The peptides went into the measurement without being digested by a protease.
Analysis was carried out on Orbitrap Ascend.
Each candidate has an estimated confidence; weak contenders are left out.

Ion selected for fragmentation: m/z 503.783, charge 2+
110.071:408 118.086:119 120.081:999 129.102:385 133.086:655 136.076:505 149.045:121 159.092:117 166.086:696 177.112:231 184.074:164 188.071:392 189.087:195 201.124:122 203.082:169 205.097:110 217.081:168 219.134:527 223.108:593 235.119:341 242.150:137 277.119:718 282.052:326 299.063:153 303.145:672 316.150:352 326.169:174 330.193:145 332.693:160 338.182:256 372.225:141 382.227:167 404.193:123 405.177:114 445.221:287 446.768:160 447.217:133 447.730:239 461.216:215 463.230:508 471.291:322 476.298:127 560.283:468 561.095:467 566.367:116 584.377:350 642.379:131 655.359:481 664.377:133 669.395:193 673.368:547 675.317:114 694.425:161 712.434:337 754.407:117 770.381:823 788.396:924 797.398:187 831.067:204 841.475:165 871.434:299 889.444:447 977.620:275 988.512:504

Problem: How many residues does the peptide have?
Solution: Residue count: 9.

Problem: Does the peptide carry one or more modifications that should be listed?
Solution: No modification to report.

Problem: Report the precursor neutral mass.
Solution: M = (m/z − 1.00728) × 2 = 1005.551 Da.

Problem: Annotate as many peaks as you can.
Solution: 166.086 is y1 +F, 372.225 is b4, 471.291 is b5 +V, 584.377 is b6 +L, 712.434 is b7 +Q, 841.475 is b8 +E, 277.119 is y2-18, 405.177 is y3-18, 566.367 is b6-18, 694.425 is b7-18, 120.081 is F immonium

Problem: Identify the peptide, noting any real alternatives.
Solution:
#1 ATKAVLQEF	secure

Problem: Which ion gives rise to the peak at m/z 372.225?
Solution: The m/z 372.225 peak is b4, meaning the first 4 residues (ATKA), charge 1+.

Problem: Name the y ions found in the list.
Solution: y1.

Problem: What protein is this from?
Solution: Dehydrogenase/reductase SDR family member 7 (DHRS7, Q9Y394), residues 121 to 129.

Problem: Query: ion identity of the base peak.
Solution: For m/z 120.081, the assignment is F immonium: the immonium ion of phenylalanine.